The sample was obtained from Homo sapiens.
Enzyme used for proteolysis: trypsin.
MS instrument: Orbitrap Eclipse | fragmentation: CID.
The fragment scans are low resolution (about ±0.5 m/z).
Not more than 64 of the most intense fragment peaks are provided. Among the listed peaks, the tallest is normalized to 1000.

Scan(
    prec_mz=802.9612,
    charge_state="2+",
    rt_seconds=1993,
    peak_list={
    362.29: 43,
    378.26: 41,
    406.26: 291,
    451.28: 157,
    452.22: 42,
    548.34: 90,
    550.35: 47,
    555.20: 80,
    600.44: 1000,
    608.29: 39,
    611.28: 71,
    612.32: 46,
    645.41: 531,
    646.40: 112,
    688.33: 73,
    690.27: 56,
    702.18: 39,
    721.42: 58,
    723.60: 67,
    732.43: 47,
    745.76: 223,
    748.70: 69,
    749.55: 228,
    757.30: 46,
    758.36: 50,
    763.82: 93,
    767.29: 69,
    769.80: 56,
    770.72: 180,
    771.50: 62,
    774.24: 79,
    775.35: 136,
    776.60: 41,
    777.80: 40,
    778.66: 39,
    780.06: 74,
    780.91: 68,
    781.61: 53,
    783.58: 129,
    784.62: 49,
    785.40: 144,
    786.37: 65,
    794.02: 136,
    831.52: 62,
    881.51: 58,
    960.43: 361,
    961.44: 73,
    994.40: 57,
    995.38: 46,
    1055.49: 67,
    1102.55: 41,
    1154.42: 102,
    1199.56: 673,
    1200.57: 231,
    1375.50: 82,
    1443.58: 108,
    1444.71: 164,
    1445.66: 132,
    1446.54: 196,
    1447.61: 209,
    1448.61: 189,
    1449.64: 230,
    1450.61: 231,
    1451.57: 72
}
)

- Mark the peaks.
  378.26 is a1, 406.26 is b1, 451.28 is y1, 452.22 is y1 iso1, 548.34 is y2, 600.44 is y9²⁺ or b3, 645.41 is y3, 646.40 is y3 iso1, 794.02 is precursor-H2O²⁺, 960.43 is b7, 961.44 is b7 iso1, 1102.55 is y8, 1154.42 is b9, 1199.56 is y9, 1200.57 is y9 iso1

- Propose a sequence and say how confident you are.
  [+304.2071]-TPPSSGEPPK[+304.2071], probability 0.99

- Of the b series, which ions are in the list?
  b1, b7 and b9.